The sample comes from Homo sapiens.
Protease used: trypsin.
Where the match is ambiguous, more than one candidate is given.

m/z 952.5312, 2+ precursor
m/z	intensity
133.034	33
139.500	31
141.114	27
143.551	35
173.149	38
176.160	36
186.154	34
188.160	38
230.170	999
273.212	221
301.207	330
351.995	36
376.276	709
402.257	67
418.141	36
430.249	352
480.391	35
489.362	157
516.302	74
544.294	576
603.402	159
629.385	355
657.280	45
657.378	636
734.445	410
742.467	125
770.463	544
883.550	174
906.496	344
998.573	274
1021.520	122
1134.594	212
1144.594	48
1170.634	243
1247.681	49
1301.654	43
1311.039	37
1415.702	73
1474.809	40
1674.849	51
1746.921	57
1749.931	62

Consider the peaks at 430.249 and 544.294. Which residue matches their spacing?
They sit 114.045 apart, and that matches asparagine (N) (residue mass 114.043).

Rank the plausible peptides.
[TMT6plex]-AENLLLDGDMNIK[TMT6plex]
Confidence: 99%
Also possible: none in contention

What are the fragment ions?
y(1)+ +K[TMT6plex] 376.276 | y(2)+ +I 489.362 | y(3)+ +N 603.402 | y(4)+ +M 734.445 | y(6)+ +GD 906.496 | y(7)+ +D 1021.520 | y(8)+ +L 1134.594 | y(9)+ +L 1247.681 | y(11)+ +NL 1474.809 | b(1)+ +[TMT6plex]-A 301.207 | b(2)+ +E 430.249 | b(3)+ +N 544.294 | b(4)+ +L 657.378 | b(5)+ +L 770.463 | b(6)+ +L 883.550 | b(7)+ +D 998.573 | b(9)+ +GD 1170.634 | b(10)+ +M 1301.654 | b(11)+ +N 1415.702 | a(1)+ 273.212 | a(2)+ 402.257 | a(3)+ 516.302 | a(4)+ 629.385 | a(5)+ 742.467 | internal GDMN 418.141 | whole tag 230.170

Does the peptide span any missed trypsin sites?
No, none.

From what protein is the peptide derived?
Serine/threonine-protein kinase MARK1 (MARK1, Q9P0L2), residues 185 to 197.